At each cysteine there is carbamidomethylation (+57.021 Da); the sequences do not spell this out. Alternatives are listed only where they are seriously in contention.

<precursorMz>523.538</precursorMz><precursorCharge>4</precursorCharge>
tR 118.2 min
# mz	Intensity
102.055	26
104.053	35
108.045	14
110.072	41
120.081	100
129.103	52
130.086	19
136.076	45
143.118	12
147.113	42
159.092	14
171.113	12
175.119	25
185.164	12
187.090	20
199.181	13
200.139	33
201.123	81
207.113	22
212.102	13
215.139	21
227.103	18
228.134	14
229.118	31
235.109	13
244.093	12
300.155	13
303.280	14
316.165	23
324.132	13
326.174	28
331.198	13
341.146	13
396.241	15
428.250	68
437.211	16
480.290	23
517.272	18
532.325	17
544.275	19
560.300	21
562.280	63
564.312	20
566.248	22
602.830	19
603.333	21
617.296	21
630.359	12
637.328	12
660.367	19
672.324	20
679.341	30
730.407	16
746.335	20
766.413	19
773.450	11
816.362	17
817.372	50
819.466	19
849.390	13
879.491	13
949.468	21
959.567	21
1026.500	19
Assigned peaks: 147.113 is y1 +K, 331.198 is y3 +PS, 428.250 is y4 +P, 396.241 is y7²⁺ +HLL, 959.567 is y9 +PA, 480.290 is y9²⁺, 300.155 is b3 +LEG, 437.211 is b4 +H, 566.248 is b5 +E, 679.341 is b6 +L, 129.103 is y1-H2O, 130.086 is y1-NH3, 215.139 is a2, 324.132 is internal EGH, 341.146 is internal PNE, 532.325 is internal PAHLL, 102.055 is immonium E, 110.072 is immonium H
Likeliest peptide: LEGHELPNELPAHLLPPSK
Probability correct: 99%
Other possibilities: none found
Chemical formula: C95H151N25O28
Intensity explained: 30%
Bonds covered: 9 of 18
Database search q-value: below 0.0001
Protein match: EH domain-containing protein 3 (EHD3, Q9NZN3)
Protein positions: 512-530
Measured neutral mass: 2090.123 Da

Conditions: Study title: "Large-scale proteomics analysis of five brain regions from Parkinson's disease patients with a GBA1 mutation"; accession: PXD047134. This one is from Homo sapiens. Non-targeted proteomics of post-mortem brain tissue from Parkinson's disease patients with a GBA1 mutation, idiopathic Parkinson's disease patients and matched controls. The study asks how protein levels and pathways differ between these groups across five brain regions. Recorded for this sample: material: brain tissue; clinical group: idiopathic Parkinson's disease. Peptides were generated by digestion with trypsin. The instrument was Q Exactive HF, and the fragmentation method was HCD.